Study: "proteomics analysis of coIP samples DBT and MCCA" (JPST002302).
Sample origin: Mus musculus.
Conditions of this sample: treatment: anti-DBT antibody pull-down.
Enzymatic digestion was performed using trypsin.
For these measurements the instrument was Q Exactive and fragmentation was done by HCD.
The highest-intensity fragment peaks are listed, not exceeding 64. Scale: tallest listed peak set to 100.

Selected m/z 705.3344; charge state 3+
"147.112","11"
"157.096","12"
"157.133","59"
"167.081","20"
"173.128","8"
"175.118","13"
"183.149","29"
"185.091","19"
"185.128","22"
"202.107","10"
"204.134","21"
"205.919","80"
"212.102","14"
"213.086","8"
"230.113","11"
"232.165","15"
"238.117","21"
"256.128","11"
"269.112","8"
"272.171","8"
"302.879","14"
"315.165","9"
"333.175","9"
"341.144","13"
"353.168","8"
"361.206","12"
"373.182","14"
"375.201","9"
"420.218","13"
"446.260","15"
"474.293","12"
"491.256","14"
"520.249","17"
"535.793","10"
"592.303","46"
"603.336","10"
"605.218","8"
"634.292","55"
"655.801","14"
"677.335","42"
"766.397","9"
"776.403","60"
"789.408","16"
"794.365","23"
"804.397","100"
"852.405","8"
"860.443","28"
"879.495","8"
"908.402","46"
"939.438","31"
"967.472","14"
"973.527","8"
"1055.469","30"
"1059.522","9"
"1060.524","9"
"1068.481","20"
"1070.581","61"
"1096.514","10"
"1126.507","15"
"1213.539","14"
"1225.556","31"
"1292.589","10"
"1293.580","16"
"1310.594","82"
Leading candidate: RTDFNAVPSAFNSDTASASR [99%]
PTMs: none
Precursor error: -0.5 ppm
Share of listed intensity explained: 46%
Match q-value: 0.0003
From protein: Protein phosphatase 1 regulatory subunit 3A (Ppp1r3a, Q99MR9)
Species: Mus musculus
Neutral mass: 2112.981 Da
Fragment matches:
b7 804.397
y13 1310.594
a7 776.403
b5 634.292
y9 908.402
y6 592.303
y10 1055.469
y8 794.365
int PSA-H2O 238.117
b4 520.249
y11 1126.507
y5 491.256
int ASA-H2O 212.102
y12 1213.539
y13(2+) 655.801
b3 373.182
y1 175.118
y4 420.218
int PSA 256.128
int ASA 230.113
y13-H2O 1292.589
b10+i 1060.524
b10 1059.522
b6(2+) 353.168